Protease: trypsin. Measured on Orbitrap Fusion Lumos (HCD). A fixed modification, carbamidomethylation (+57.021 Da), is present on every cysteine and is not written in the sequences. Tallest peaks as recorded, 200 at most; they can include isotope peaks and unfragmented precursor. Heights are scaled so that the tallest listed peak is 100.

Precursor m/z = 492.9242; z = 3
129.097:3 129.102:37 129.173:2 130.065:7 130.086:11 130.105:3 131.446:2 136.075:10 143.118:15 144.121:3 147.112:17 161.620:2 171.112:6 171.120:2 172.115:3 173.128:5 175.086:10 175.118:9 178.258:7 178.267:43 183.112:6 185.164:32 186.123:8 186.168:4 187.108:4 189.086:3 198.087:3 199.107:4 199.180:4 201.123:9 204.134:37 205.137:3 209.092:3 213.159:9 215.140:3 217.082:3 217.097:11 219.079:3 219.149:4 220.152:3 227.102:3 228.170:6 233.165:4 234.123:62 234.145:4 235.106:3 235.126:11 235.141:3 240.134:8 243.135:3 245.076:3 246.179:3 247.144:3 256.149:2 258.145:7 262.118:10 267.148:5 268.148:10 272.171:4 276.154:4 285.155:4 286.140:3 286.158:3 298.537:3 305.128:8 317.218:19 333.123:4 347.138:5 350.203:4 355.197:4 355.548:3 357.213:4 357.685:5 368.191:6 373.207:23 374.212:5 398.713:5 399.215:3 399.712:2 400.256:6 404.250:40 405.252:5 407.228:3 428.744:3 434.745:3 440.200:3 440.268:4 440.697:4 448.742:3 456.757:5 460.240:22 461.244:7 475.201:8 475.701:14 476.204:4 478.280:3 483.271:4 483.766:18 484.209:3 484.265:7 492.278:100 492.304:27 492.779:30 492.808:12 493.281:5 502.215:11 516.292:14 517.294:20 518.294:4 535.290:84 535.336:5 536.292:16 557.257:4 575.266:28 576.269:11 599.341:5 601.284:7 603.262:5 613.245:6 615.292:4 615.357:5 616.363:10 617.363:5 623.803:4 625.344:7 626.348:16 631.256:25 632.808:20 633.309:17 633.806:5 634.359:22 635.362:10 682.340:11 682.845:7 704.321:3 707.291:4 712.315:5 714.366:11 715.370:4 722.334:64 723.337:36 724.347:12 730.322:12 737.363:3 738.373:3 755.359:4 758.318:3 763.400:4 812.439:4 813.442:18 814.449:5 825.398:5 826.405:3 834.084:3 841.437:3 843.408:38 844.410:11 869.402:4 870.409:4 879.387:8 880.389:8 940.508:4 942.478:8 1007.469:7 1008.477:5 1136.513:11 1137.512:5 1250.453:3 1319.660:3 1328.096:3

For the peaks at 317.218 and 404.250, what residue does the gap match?
The separation is 87.032, consistent with serine (S) at residue mass 87.032.

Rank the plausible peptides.
LVKEEDEVMSLGK (99%)

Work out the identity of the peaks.
129.102 y(1)-H2O
130.086 y(1)-NH3
147.112 y(1)
185.164 a(2)
186.123 y(2)-H2O
186.168 a(2) 13C
187.108 y(2)-NH3
204.134 y(2)
205.137 y(2) 13C
213.159 b(2)
240.134 int SLG-H2O
258.145 int SLG
268.148 y(5)++
317.218 y(3)
357.213 int VKE
357.685 b(6)++
404.250 y(4)
405.252 y(4) 13C
502.215 int KEED
535.290 y(5)
536.292 y(5) 13C
599.341 b(5)
623.803 y(11)-H2O++
632.808 y(11)++
633.309 y(11)++ 13C
633.806 y(11)++ 13C2
634.359 y(6)
635.362 y(6) 13C
682.340 y(12)++
682.845 y(12)++ 13C
714.366 b(6)
715.370 b(6) 13C
763.400 y(7)
825.398 b(7)-H2O
826.405 b(7)-H2O 13C
843.408 b(7)
844.410 b(7) 13C
942.478 b(8)
1007.469 y(9)
1008.477 y(9) 13C
1136.513 y(10)
1137.512 y(10) 13C
Probable second peptide in the scan: NFFDSPEK (2+, m/z 492.23): b(2) 262.118, y(2) 276.154, y(3) 373.207, y(4) 460.240, y(5) 575.266, y(6) 722.334, y(7) 869.402